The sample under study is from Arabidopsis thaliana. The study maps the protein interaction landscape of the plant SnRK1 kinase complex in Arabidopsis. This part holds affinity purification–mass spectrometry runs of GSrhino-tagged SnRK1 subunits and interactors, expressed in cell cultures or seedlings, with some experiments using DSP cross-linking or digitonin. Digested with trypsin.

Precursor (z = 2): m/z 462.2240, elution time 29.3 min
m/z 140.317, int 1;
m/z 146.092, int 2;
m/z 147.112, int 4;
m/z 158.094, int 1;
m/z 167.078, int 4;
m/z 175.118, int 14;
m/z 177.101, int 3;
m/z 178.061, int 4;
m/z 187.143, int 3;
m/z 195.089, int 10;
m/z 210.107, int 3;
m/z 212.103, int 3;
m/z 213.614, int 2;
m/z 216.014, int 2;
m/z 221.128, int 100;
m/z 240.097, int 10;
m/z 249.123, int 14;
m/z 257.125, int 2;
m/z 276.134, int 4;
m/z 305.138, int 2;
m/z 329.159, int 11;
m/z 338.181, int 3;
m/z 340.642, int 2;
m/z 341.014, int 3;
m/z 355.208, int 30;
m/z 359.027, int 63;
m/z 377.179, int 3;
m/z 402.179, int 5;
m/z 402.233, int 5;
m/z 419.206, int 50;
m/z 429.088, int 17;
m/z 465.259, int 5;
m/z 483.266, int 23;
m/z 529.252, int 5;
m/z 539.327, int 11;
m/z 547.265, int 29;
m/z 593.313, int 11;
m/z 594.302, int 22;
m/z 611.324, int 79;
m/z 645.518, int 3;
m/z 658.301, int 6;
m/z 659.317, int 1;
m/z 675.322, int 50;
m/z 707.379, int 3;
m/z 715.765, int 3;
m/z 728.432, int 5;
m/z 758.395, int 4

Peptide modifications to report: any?
Yes. On the peptide: oxidation on M6.

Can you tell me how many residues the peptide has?
Its length is 7 residues.

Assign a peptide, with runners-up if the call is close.
1) TFQQPM(ox)R, 90%

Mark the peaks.
y(1) = 175.118; y(3) = 419.206; y(4) = 547.265; y(5) = 675.322; b(2) = 249.123; b(3) = 377.179; y(1)-NH3 = 158.094; y(3)-CH4SO = 355.208; y(3)-NH3 = 402.179; y(4)-CH4SO = 483.266; y(4)-H2O = 529.252; y(5)-CH4SO = 611.324; y(5)-NH3 = 658.301; y(6)-CH4SO = 758.395; a(2) = 221.128; int. QQ = 257.125; int. FQ = 276.134

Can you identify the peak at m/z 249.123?
The identity of the m/z 249.123 peak is b(2): the first 2 residues (TF), charge 1+.

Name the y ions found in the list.
y1, y3, y4 and y5.

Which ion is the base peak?
You are looking at a(2) at m/z 221.128, which corresponds to the first 2 residues (TF), charge 1+, minus CO.